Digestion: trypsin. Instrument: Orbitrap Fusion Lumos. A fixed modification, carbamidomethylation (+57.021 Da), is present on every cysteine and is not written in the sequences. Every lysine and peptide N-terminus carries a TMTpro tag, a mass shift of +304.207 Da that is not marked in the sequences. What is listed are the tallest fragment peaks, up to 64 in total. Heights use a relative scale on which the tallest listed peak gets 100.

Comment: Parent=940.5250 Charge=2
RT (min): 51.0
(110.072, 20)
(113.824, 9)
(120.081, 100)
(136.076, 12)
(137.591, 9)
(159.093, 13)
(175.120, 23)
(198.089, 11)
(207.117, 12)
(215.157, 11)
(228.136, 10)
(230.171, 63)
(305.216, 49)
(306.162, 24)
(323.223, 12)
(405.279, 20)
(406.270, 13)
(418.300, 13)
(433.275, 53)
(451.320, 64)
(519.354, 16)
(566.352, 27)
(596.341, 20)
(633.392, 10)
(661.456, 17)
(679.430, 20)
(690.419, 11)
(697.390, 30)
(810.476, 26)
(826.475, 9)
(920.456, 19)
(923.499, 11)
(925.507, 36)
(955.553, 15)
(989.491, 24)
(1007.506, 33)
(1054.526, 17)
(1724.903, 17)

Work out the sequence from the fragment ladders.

Given a precursor m/z of 940.5250 and a charge of 2+, the neutral mass equals 1879.035 Da.

y ladder, starting at 19.018 for water plus a proton, read from the C-terminus:
y1 451.320: +432.302 = K(+304.21)
y2 566.352: +115.032 = D
y3 679.430: +113.078 = L/I
y5 955.553: +276.123 = perhaps E + F (order unknown)
End of the y ladder to MH+: 924.49 = a gap of unknown composition

b ladder, starting at 1.007 for a proton, read from the N-terminus:
b1 433.275: +432.268 = Q with the terminal +304.21
b2 596.341: +163.066 = Y
b3 697.390: +101.049 = T
b4 810.476: +113.086 = L/I
b5 925.507: +115.031 = D

So far the sequence reads QYTLD[276.123]LDK, with masses in place of the unread parts. L is written for L/I.

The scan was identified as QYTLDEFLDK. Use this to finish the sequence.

276.123 Da is EF, whose residues add up to 276.111.
Calculated mass 1879.022 Da; observed 1879.035 Da.

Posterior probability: 0.99
Peak assignments:
mz,ion
120.081,Imm-F
451.320,y1
433.275,b1
305.216,intact tag
925.507,b5
697.390,b3
566.352,y2
810.476,b4
405.279,a1
679.430,y3
596.341,b2
1054.526,b6
955.553,y5
136.076,Imm-Y